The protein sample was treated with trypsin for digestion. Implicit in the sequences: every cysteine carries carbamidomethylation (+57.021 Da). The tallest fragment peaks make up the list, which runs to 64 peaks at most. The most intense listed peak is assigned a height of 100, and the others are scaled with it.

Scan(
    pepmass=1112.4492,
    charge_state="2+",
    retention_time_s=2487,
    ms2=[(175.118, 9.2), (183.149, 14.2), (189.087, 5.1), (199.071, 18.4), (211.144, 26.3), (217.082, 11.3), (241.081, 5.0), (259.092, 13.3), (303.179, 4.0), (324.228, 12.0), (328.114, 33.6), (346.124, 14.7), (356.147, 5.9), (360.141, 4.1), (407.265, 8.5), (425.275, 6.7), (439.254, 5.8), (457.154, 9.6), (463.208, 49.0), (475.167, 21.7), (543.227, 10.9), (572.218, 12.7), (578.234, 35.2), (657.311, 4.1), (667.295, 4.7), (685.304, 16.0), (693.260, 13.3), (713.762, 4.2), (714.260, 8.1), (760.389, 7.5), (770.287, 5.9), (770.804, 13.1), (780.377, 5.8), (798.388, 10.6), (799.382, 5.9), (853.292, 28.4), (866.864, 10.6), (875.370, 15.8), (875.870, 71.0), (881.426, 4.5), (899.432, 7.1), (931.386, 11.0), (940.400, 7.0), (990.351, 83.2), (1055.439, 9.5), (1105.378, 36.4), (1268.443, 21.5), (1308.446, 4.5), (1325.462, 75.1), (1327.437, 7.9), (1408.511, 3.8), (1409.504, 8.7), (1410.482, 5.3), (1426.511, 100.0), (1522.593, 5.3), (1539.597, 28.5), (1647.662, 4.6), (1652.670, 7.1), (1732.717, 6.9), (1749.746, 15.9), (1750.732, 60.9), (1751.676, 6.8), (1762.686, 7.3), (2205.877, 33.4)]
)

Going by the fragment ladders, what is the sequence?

For precursor m/z 1112.4492 and charge 2+: neutral mass 2222.884 Da.

y ladder as read from the C-terminus, with water plus a proton (19.018) as the base:
y1 175.118: +156.100 = R
y2 303.179: +128.061 = Q
y3 463.208: +160.029 = C(+57.02)
y4 578.234: +115.026 = D
y5 693.260: +115.026 = D
y6 853.292: +160.032 = C(+57.02)
y7 990.351: +137.059 = H
y8 1105.378: +115.027 = D
y9 1268.443: +163.065 = Y
y10 1325.462: +57.019 = G
y11 1426.511: +101.049 = T
y12 1539.597: +113.086 = L/I
y13 1652.670: +113.073 = L/I
Last y -> MH+ (whole peptide): 571.22 = an unread stretch

b series, reading in from the N-terminus, initial value a proton (1.007):
b2 217.082: +216.075 = a gap consistent with D + T, or E + S
b3 346.124: +129.042 = E
b4 475.167: +129.043 = E
b5 572.218: +97.051 = P
b6 685.304: +113.086 = L/I
b7 798.388: +113.084 = L/I
b8 899.432: +101.044 = T

The steps fix [gap 216.075]EEPLLTGYDHCDDCQR, where a mass stands for residues that they leave open. Each L may be isoleucine.

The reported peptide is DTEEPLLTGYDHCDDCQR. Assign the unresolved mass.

216.075: DT, 216.075 by calculation
Calculated mass 2222.884 Da; observed 2222.884 Da.

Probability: 0.99
Fragment assignments: 175.118 -> y1+, 183.149 -> internal PL-CO, 189.087 -> a2+, 199.071 -> b2-H2O+, 211.144 -> internal PL, 217.082 -> b2+, 241.081 -> internal EE-H2O, 259.092 -> internal EE, 303.179 -> y2+, 324.228 -> internal PLL, 328.114 -> b3-H2O+, 346.124 -> b3+, 356.147 -> internal EEP, 360.141 -> internal TEE, 425.275 -> internal PLLT, 457.154 -> b4-H2O+, 463.208 -> y3+, 475.167 -> b4+, 572.218 -> b5+, 578.234 -> y4+, 657.311 -> a6+, 667.295 -> b6-H2O+, 685.304 -> b6+, 693.260 -> y5+, 713.762 -> y11++, 780.377 -> b7-H2O+, 798.388 -> b7+, 853.292 -> y6+, 866.864 -> y14-NH3++, 875.370 -> y14++, 881.426 -> b8-H2O+, 899.432 -> b8+, 931.386 -> y15-NH3++, 990.351 -> y7+, 1105.378 -> y8+, 1268.443 -> y9+, 1308.446 -> y10-NH3+, 1325.462 -> y10+, 1408.511 -> y11-H2O+, 1426.511 -> y11+, 1539.597 -> y12+, 1652.670 -> y13+, 1732.717 -> y14-NH3+, 1749.746 -> y14+